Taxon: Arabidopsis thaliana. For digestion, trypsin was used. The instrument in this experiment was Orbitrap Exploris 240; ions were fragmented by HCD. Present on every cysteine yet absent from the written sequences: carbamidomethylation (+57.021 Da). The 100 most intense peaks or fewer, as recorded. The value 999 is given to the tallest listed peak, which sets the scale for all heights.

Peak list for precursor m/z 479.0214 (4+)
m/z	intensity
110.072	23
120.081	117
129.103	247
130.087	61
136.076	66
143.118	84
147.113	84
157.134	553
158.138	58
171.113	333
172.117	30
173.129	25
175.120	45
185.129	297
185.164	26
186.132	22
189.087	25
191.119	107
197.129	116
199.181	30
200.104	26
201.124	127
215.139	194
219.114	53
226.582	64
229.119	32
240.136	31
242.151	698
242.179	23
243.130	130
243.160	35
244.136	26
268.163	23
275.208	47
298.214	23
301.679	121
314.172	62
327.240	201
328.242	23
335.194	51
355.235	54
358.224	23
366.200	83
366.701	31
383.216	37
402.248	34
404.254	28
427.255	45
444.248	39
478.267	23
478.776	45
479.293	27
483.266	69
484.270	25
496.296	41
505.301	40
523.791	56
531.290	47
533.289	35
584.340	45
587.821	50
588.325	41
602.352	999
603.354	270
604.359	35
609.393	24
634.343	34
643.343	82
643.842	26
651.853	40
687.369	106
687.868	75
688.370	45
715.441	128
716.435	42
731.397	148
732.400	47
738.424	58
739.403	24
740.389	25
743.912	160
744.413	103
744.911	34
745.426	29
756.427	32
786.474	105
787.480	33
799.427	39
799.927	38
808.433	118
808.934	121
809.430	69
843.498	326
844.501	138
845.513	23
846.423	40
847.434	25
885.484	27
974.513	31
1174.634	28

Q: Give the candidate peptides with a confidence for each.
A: IALELAQSLKDPTEEKK
Confidence: 99%
Runners-up: none

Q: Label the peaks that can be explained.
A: y1-H2O (129.10), y1-NH3 (130.09), y1 (147.11), a2 (157.13), a2 iso1 (158.14), b2 (185.13), b2 iso1 (186.13), y2 (275.21), b3 (298.21), internal ALE (314.17), y6++ (366.20), y6++ iso1 (366.70), y3 (404.25), b4 (427.26), internal SLKD (444.25), y4 (533.29), y10++ (587.82), y10++ iso1 (588.33), y5 (634.34), y11-NH3++ (643.34), y11-NH3++ iso1 (643.84), y11++ (651.85), y12++ (687.37), y12++ iso1 (687.87), y12++ iso2 (688.37), y6 (731.40), y6 iso1 (732.40), y13++ (743.91), y13++ iso1 (744.41), y13++ iso2 (744.91), y14-H2O++ (799.43), y14-H2O++ iso1 (799.93), y14++ (808.43), y14++ iso1 (808.93), y14++ iso2 (809.43), y7 (846.42), y8 (974.51), y10 (1174.63)

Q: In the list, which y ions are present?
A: y1, y2, y3, y4, y5, y6, y7, y8, y10, y11, y12, y13 and y14.

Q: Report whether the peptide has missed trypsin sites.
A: It contains 2, located after K10 and K16.

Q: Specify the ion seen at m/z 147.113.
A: The ion at m/z 147.113 is y1, corresponding to the last residue (K), charge 1+.